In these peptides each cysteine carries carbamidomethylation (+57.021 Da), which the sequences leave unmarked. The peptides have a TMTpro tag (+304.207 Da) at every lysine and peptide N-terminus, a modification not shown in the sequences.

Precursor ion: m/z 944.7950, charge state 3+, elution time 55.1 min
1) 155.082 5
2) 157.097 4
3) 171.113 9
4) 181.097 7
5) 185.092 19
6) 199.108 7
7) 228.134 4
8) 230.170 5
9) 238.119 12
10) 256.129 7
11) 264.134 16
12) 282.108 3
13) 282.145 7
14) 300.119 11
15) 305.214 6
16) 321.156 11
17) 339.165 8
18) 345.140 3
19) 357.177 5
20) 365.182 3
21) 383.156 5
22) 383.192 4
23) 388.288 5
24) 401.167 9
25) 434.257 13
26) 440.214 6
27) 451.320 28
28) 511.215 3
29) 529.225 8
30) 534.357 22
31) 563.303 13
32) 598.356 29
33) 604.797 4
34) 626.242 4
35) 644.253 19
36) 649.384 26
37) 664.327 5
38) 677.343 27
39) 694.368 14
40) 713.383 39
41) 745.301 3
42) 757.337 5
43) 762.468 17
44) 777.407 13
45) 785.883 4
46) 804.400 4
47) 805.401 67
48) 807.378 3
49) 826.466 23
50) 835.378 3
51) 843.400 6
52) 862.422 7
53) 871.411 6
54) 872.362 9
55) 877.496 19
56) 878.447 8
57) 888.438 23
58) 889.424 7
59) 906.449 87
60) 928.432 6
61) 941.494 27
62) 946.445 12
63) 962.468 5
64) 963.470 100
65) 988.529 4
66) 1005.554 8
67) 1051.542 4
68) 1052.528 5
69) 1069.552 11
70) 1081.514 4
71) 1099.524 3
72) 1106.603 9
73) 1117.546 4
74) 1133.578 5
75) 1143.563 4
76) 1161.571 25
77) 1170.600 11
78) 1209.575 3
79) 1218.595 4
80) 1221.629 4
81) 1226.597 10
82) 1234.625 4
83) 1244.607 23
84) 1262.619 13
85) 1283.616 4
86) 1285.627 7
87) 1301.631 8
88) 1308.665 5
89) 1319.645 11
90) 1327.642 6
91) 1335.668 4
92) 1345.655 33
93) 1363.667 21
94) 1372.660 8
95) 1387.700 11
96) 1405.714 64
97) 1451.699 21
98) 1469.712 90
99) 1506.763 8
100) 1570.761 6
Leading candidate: EENQTGPTTTPSDTQDLDM(+15.99)K (very high, 99%)
PTMs: oxidation on M19
Elemental formula: C104[13C]14H192N26[15N]4O47S
Mass error: +0.1 ppm
Bonds covered: 18 of 19
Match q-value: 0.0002
Protein: Paralemmin-1 (Palm, Q920Q0)
Protein positions: 354-373
Residues whose order the peaks leave open: P7-T8
Annotated peaks: b6 (963.470), y10 (1469.712), b5 (906.449), b4 (805.401), y10-CH4SO (1405.714), y3 (713.383), b10-H2O (1345.655), y2 (598.356), y1 (451.320), b3 (677.343), y5 (941.494), y3-CH4SO (649.384), b8 (1161.571), b5-H2O (888.438), y4 (826.466), b9-H2O (1244.607), y2-CH4SO (534.357), b10 (1363.667), y10-H2O (1451.699), int(PS) (185.092), y5-CH4SO (877.496), int(PSDTQD) (644.253), y4-CH4SO (762.468), b1 (434.257), b2 (563.303), b9 (1262.619), a4 (777.407), b6-NH3 (946.445), int(TGP-H2O) (238.119), y6 (1069.552), y7 (1170.600), int(PSD) (300.119), int(TPSD) (401.167), y7-CH4SO (1106.603), int(PT-CO) (171.113), int(PSDTQ) (529.225), y11-CH4SO (1506.763), y9 (1372.660), y6-CH4SO (1005.554), int(PT-H2O) (181.097), int(TGP) (256.129), int(PT) (199.108), b5-NH3 (889.424), y8 (1285.627), intact tag (305.214), y11 (1570.761), int(GP) (155.082), y9-CH4SO (1308.665), a8 (1133.578), int(QDL) (357.177), y6-NH3 (1052.528), a10 (1335.668), b8-H2O (1143.563), y8-CH4SO (1221.629), y11²⁺ (785.883), int(PS-CO) (157.097), y6-H2O (1051.542), a9 (1234.625), int(PSD-H2O) (282.108), int(DTQ) (345.140)

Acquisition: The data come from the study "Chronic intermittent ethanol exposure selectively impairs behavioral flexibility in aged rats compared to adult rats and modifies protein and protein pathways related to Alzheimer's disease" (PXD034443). Taxon: Rattus norvegicus. Experimental condition: material: hippocampus; time: young adult (8 weeks old at start); tmt mix: ethanol gavage and water gavage rats; fraction: 6. Protein cleavage by trypsin. The instrument was Q Exactive HF.